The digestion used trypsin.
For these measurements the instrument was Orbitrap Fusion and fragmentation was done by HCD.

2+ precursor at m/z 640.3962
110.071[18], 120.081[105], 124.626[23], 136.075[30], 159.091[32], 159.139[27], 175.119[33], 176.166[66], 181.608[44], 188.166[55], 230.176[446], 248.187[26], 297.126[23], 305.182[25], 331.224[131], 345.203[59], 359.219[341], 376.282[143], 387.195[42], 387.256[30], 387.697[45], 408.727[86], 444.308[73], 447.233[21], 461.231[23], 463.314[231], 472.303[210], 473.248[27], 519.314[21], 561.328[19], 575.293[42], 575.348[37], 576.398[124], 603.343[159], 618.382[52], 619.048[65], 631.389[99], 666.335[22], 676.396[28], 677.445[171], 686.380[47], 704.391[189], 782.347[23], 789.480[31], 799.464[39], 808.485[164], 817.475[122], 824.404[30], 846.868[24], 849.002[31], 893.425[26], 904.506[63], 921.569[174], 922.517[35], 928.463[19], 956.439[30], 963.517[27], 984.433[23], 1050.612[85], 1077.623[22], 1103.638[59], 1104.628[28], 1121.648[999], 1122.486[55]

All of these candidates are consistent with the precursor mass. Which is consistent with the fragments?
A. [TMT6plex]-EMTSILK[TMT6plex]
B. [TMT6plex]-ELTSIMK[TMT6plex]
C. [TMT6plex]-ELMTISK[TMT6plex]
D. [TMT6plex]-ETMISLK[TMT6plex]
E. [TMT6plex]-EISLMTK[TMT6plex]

Answer C: [TMT6plex]-ELMTISK[TMT6plex]. The counts of b and y ions that match are 4 for A, 6 for B, 12 for C, 6 for D and 6 for E.

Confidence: 99%
Annotation:
331.22 → a1
359.22 → b1
376.28 → y1
444.31 → a2
463.31 → y2
472.30 → b2
575.35 → a3
576.40 → y3
603.34 → b3
631.39 → precursor-H2O++
676.40 → a4
677.45 → y4
686.38 → b4-H2O
704.39 → b4
789.48 → a5
799.46 → b5-H2O
808.49 → y5
817.48 → b5
904.51 → b6
921.57 → y6